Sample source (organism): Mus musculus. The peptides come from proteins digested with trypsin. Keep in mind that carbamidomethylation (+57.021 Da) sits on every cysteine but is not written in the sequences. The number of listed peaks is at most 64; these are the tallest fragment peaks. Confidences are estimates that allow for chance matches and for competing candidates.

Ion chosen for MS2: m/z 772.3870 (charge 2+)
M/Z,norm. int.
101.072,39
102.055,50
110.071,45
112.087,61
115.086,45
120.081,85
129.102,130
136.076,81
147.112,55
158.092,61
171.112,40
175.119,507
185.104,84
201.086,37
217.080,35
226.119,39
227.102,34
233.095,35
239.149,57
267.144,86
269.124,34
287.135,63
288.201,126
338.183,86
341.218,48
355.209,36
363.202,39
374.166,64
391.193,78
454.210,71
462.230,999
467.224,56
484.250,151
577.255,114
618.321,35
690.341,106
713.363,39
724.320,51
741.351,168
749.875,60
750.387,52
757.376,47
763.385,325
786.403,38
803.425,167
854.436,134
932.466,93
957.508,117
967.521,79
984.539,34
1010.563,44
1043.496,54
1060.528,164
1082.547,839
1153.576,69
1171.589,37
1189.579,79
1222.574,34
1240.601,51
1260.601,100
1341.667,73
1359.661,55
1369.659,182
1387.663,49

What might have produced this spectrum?
(fo)-RVAEQELLDASER (0.90)

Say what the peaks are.
175.119 y1, 391.193 y3, 462.230 y4, 577.255 y5, 690.341 y6, 803.425 y7, 932.466 y8, 1060.528 y9, 1189.579 y10, 1260.601 y11, 1359.661 y12, 185.104 b1, 355.209 b3, 484.250 b4, 741.351 b6, 854.436 b7, 967.521 b8, 1082.547 b9, 1153.576 b10, 1369.659 b12, 158.092 y1-NH3, 287.135 y2-NH3, 374.166 y3-NH3, 786.403 y7-NH3, 1043.496 y9-NH3, 1341.667 y12-H2O, 267.144 b2-NH3, 338.183 b3-NH3, 467.224 b4-NH3, 724.320 b6-NH3, 763.385 precursor-H2O(2+), 171.112 internal-VA, 201.086 internal-AE, 217.080 internal-SE, 101.072 imm(Q), 102.055 imm(E), 112.087 imm(R-NH3)

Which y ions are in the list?
y1, y3, y4, y5, y6, y7, y8, y9, y10, y11 and y12.

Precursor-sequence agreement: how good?
Against the calculated m/z of 772.3892, the error is -2.8 ppm.